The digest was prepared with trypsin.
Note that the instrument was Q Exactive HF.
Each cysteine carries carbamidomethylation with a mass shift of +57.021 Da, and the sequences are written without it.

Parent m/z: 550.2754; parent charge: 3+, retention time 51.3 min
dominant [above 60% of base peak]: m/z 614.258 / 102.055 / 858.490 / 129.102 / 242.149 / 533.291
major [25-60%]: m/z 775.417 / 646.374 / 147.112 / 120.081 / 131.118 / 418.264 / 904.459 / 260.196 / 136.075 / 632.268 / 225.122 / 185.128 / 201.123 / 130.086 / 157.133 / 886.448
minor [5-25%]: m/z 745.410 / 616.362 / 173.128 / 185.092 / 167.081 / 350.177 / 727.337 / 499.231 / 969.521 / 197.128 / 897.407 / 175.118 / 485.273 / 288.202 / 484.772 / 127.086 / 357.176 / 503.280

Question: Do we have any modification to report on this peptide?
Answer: None.

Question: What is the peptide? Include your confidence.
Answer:
  EMKQDIEELDSALK	99%

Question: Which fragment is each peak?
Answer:
- 147.112: y1
- 260.196: y2
- 418.264: y4
- 533.291: y5
- 646.374: y6
- 775.417: y7
- 904.459: y8
- 632.268: b5
- 129.102: y1-H2O
- 130.086: y1-NH3
- 201.123: y4-NH3²⁺
- 886.448: y8-H2O
- 499.231: b4-H2O
- 614.258: b5-H2O
- 727.337: b6-H2O
- 102.055: a1
- 157.133: int. AL-CO
- 185.128: int. AL
- 357.176: int. QDI
- 485.273: int. KQDI
Apparently also in the isolation window: LQLEIENLK [z=2] - b2 242.149, y4 503.280, y5 616.362, y6 745.410, y7 858.490